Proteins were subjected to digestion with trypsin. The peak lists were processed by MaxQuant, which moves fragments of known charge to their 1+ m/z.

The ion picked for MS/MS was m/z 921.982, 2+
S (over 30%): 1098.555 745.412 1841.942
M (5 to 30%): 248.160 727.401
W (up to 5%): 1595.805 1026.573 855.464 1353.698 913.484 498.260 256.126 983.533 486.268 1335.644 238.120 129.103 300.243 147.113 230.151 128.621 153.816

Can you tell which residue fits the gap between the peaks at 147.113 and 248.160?
Gap of 101.047 observed, consistent with residue mass 101.048 for threonine (T).

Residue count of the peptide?
17 residues.

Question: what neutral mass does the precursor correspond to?
Applying (m/z − 1.00728) × 2 yields 1841.949 Da.

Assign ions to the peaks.
129.103 y1-H2O
147.113 y1
230.151 y2-H2O
248.160 y2
486.268 b4
498.260 int(PGTLE)
727.401 b6
745.412 y7
855.464 b7
913.484 precursor-NH3++
983.533 b9
1098.555 b10
1353.698 b13
1595.805 b15

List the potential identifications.
TRIDQLQGADPGTLETK
How sure: 0.99

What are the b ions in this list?
b4, b6, b7, b9, b10, b13 and b15.

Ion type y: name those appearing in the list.
y1, y2 and y7.

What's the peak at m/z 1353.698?
The identity of the m/z 1353.698 peak is b13: the first 13 residues (TRIDQLQGADPGT), charge 1+.

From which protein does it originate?
Thioredoxin-like protein 1 (LOC113494522, A0A7E5VKA2, Trichoplusia ni), residues 86 to 102.